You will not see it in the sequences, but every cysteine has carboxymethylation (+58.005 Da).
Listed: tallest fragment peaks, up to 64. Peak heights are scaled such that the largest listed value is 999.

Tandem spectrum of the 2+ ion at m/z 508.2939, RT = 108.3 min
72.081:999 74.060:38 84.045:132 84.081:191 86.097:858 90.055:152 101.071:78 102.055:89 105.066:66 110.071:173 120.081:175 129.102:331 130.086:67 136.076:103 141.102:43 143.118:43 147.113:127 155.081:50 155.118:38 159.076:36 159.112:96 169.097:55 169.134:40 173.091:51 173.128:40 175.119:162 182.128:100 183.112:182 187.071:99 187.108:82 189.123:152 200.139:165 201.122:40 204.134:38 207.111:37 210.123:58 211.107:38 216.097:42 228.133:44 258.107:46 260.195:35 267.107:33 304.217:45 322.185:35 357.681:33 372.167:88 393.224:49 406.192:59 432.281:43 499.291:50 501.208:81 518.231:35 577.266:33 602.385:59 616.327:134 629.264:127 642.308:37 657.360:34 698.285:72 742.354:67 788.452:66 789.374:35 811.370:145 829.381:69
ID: QVGEAVATLK [0.99]
Modified residues: none
Elemental formula: C44H78N12O15
Calculated monoisotopic mass: 1014.5710 Da
Explained intensity: 51%
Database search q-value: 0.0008
Order taken from the database: Q1-V2, G3-E4, A5-V6, A7-T8
Identified fragments: y1 +K (147.113), y2 +L (260.195), y4 +AT (432.281), y6 +AV (602.385), y8 +GE (788.452), b2 +QV (228.133), y1-H2O (129.102), y1-NH3 (130.086), b2-H2O (210.123), b2-NH3 (211.107), a1 (101.071), a2 (200.139), parent-H2O 2+ (499.291), int(GEA) (258.107), immonium V (72.081), immonium T (74.060), immonium E-H2O (84.045), immonium K-NH3 (84.081), immonium L/I (86.097), immonium E (102.055)

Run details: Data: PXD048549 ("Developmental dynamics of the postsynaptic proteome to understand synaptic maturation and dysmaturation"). Organisms in this study: Callithrix jacchus and Mus musculus. Sample details: health: normal; time: adult; extract: postsynaptic density fraction. Digest: trypsin. Data were collected with HCD fragmentation on Q Exactive HF-X.